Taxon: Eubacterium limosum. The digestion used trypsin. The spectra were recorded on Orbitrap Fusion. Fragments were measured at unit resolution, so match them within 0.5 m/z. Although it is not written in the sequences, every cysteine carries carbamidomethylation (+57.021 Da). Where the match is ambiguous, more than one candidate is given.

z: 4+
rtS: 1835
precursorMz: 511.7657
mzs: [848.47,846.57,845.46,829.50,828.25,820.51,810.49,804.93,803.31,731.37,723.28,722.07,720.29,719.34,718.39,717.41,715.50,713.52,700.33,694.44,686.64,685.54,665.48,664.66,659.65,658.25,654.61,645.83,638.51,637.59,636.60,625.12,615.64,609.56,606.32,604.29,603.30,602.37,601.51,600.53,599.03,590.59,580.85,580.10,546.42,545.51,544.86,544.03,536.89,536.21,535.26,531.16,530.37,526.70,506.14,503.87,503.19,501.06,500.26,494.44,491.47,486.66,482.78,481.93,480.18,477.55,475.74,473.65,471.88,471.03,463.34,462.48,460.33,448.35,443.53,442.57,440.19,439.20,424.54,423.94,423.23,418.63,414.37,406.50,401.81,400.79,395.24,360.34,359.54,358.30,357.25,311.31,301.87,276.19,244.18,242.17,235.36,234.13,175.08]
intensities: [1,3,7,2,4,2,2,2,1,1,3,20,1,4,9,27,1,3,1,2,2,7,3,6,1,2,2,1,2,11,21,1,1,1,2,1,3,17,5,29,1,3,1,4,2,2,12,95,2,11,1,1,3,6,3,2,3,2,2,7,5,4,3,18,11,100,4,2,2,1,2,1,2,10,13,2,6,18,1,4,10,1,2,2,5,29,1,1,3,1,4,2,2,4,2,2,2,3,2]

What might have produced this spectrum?
FNHHGLIPAVLQDYYTR
Chance of being right: 99%

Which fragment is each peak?
y1 175.08
b2-18 244.18
y2 276.19
b11^3+ 400.79
y6^2+ 423.23
y3 439.20
y3 iso1 440.19
b12^3+ 443.53
b13^3+ 481.93
b9^2+ 494.44
b4 536.21
b10^2+ 544.03
b11^2+ 600.53
y4 602.37
y4 iso1 603.30
y5 717.41
y5 iso1 718.39
b13^2+ 722.07
y6 845.46
y6 iso1 846.57

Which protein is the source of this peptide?
Histidine biosynthesis bifunctional protein HisIE (hisI, A0AAC9QSN9), residues 9 to 25; it is shared, with other genes numbering 1.